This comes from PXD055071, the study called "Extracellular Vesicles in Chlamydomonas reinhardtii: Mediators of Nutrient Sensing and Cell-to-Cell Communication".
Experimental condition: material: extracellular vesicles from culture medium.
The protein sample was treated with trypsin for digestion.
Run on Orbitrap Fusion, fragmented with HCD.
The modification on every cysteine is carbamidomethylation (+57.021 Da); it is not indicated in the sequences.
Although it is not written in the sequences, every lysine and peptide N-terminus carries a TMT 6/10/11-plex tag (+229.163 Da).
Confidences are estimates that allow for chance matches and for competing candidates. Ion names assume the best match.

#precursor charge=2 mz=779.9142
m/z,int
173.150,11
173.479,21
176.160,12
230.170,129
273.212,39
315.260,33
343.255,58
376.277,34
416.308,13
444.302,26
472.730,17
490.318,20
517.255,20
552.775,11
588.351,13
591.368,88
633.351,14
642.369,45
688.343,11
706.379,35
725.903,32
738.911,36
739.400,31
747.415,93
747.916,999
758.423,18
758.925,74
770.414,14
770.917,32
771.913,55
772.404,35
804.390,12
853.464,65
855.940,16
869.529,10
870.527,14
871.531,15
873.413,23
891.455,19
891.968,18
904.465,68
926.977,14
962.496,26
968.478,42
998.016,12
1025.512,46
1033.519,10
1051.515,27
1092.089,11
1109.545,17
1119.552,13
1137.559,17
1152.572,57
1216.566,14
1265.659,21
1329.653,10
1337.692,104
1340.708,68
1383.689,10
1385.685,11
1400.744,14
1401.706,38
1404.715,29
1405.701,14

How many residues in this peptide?
9 amino acid residues.

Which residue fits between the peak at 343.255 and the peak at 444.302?
Here the gap is 101.047, a match for threonine (T) with its residue mass of 101.048.

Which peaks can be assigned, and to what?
{"y1 +K": 376.277, "y2 +N": 490.318, "y3 +T": 591.368, "y5 +FD": 853.464, "y8 +TM(ox)D": 1216.566, "b1 +L": 343.255, "b2 +T": 444.302, "y8-64": 1152.572, "b4-64": 642.369, "b6-64": 904.465, "b8-64": 1119.552, "a1": 315.260, "a2": 416.308, "parent-64^2": 747.916, "cleaved tag": 230.170}

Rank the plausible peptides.
#1 LTM(ox)DFDTNK - 0.99

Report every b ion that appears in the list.
b1 and b2.

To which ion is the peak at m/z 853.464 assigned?
That peak, m/z 853.464, is y5: the last 5 residues (FDTNK), charge 1+.